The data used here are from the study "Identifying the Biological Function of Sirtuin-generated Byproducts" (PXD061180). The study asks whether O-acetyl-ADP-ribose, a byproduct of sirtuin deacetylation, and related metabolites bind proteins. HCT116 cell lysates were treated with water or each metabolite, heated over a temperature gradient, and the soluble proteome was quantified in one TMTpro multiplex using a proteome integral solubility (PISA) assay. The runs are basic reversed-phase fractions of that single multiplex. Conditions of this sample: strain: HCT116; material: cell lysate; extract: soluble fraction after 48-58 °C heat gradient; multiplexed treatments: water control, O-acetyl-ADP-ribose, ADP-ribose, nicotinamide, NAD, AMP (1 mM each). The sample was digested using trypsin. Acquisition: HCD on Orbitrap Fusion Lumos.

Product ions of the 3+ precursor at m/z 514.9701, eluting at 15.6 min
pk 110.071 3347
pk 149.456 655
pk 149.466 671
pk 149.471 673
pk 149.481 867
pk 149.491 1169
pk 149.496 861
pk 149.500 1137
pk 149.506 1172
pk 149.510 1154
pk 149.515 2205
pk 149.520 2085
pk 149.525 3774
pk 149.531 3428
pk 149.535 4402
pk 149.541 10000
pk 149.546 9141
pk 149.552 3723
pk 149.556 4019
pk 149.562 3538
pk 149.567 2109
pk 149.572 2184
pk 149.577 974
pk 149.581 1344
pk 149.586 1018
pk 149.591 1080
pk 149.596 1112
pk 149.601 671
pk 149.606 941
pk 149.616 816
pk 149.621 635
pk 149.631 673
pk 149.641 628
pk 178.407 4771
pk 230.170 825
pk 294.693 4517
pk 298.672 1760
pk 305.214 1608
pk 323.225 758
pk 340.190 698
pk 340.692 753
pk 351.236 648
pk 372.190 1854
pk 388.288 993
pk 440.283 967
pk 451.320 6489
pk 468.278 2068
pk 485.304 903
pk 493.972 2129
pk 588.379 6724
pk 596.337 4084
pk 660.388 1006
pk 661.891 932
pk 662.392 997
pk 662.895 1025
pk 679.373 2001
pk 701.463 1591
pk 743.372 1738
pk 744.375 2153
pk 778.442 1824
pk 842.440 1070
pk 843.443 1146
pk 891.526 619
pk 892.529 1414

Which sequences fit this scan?
[+304.2071]-YQM[+15.9949]VIHK[+304.2071]
Confidence in the match: 99%

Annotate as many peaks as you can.
y1 451.32, y2 588.38, y2²⁺ 294.69, y3 701.46, y3²⁺ 351.24, b1 468.28, b2 596.34, b3 743.37, b4 842.44, b3-CH4SO 679.37, b4-CH4SO 778.44, b5-CH4SO 891.53, a1 440.28, imm. H 110.07, intact tag 305.21, b4 13C 843.44

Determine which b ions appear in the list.
b1, b2, b3 and b4.

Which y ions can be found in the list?
y1, y2 and y3.